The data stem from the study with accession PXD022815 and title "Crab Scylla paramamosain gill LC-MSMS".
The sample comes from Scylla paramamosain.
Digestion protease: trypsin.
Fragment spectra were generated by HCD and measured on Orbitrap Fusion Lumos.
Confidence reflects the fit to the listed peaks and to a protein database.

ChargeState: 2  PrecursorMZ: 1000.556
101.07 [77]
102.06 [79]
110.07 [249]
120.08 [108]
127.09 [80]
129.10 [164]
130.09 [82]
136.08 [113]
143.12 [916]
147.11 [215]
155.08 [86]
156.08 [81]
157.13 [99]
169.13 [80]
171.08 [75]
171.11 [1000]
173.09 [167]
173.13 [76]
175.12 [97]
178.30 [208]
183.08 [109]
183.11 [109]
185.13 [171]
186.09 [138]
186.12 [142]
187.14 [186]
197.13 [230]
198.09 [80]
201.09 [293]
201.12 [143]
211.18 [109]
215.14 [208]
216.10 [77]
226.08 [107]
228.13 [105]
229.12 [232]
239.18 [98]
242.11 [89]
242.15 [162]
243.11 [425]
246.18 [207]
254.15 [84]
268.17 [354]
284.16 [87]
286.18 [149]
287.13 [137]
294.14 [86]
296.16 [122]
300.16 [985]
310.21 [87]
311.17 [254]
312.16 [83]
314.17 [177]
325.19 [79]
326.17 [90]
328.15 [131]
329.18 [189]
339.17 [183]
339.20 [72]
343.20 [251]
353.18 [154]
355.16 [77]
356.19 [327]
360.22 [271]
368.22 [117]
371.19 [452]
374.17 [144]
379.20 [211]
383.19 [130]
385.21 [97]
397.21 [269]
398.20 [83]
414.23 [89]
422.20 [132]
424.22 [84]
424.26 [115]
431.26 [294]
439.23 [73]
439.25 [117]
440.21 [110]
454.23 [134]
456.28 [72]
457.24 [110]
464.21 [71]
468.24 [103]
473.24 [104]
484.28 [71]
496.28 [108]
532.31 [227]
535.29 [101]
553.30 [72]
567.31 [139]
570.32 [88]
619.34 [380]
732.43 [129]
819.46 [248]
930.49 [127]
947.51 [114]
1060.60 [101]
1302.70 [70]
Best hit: AVEALTLNQLQSLSTANVK (confidence 99%)
Modified residues: none
Molecular formula: C86H150N24O30
Calculated monoisotopic mass: 1999.0950 Da
Matched intensity: 52%
Cleavages seen: 15 of 18
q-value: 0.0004
Measured neutral mass: 1999.097 Da
Peaks accounted for: 101.07 -> immonium Q, 102.06 -> immonium E, 129.10 -> y1-H2O, 130.09 -> y1-NH3, 143.12 -> a2, 147.11 -> y1, 171.11 -> b2, 246.18 -> y2, 268.17 -> int(ALT-H2O), 286.18 -> int(ALT), 287.13 -> int(TAN), 296.16 -> int(EAL-H2O), 300.16 -> b3, 311.17 -> int(TLN-H2O), 314.17 -> int(EAL), 329.18 -> int(TLN), 343.20 -> y3-NH3, 353.18 -> b4-H2O, 356.19 -> int(LNQ), 360.22 -> y3, 371.19 -> b4, 374.17 -> int(STAN), 414.23 -> y4-NH3, 431.26 -> y4, 456.28 -> a5, 457.24 -> int(TLNQ), 484.28 -> b5, 532.31 -> y5, 567.31 -> b6-H2O, 619.34 -> y6, 732.43 -> y7, 819.46 -> y8, 930.49 -> y9-NH3, 947.51 -> y9, 1060.60 -> y10, 1302.70 -> y12